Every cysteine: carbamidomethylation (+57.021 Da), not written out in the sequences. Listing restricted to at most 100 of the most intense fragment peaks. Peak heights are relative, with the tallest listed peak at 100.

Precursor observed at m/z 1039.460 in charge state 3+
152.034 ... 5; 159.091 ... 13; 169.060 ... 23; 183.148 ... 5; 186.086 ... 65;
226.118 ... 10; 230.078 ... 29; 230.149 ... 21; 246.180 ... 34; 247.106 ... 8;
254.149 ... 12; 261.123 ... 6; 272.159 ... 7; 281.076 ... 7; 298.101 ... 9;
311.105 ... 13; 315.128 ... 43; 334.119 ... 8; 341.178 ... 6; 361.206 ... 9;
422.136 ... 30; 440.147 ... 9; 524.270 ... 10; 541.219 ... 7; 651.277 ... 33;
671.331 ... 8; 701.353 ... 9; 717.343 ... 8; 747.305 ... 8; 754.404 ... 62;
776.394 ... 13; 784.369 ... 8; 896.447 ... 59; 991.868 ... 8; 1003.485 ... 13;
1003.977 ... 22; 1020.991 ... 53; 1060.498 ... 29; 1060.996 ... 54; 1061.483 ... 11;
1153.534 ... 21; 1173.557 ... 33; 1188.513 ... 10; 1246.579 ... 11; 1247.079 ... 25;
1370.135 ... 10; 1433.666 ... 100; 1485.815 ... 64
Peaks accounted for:
  1433.666 y12
  186.086 b2
  896.447 y7
  1060.996 y18²⁺ isotope
  315.128 b3
  246.180 y2
  1173.557 y10
  651.277 internal-PQFYD
  422.136 internal-EYM[Oxidation]-H2O
  230.078 internal-NN[Deamidated]
  1060.498 y18²⁺
  1247.079 y20²⁺ isotope
  169.060 b2-NH3
  1153.534 y19²⁺
  230.149 internal-TK
  159.091 immonium W
  311.105 internal-YM[Oxidation]
  1003.485 y17²⁺
  1246.579 y20²⁺
  226.118 internal-PQ
  524.270 y4
  298.101 b3-NH3
  440.147 internal-EYM[Oxidation]
  361.206 y3
  717.343 y12²⁺
  334.119 internal-M[Oxidation]W
  747.305 b6-CH4SO
  671.331 y5
  261.123 internal-PY
Top candidate: GQEYM[Oxidation]WWNN[Deamidated]VETKPYGGYPQFYDVK (confidence 0.75); alternatively GQEYM[Oxidation]WWN[Deamidated]NVETKPYGGYPQFYDVK (confidence 0.15)
The site of the modification is ambiguous.

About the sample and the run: Organism: Nitrospira marina Nb-295. Sample conditions: strain: Nb-295; material: cells. Digestion protease: trypsin. Data acquired on Q Exactive.